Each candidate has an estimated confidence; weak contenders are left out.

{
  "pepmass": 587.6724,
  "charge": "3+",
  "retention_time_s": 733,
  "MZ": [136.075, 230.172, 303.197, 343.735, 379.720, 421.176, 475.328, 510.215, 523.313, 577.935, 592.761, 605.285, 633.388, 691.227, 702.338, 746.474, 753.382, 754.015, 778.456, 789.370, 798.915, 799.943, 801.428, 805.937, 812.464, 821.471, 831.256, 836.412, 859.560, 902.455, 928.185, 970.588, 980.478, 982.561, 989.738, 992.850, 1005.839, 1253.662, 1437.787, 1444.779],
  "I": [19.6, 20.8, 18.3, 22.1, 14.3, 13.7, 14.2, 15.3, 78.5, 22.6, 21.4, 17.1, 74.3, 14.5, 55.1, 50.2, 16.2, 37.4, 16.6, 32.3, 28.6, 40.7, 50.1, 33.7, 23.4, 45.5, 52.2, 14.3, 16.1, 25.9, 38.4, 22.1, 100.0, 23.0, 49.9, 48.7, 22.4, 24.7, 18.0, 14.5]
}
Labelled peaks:
y5: 605.285
y6: 702.338
y7: 789.370
y8: 902.455
b2: 475.328
b4: 633.388
b5: 746.474
b6: 859.560
Peptide call: (tmtpro)-GISALLLSPDVTDR
Confidence in the match: secure, 99%
Elemental formula: C71[13C]7H134N18[15N]2O25 | Precursor mass error: -2.9 ppm | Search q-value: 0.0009 | From protein: Sodium/calcium exchanger 3 (SLC8A3, P57103) | Position in protein: 627-640 | Organism: Homo sapiens | Order not shown by the fragments: G1-I2, S3-A4, D10-R14

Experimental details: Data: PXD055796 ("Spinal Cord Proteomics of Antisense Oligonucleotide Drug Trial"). Species of origin: Homo sapiens. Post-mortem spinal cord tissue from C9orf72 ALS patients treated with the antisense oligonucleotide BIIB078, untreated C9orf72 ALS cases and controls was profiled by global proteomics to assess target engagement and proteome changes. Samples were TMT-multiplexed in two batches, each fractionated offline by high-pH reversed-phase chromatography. Digestion was done with trypsin. The mass spectrometer used was Orbitrap Astral, with HCD as the fragmentation method.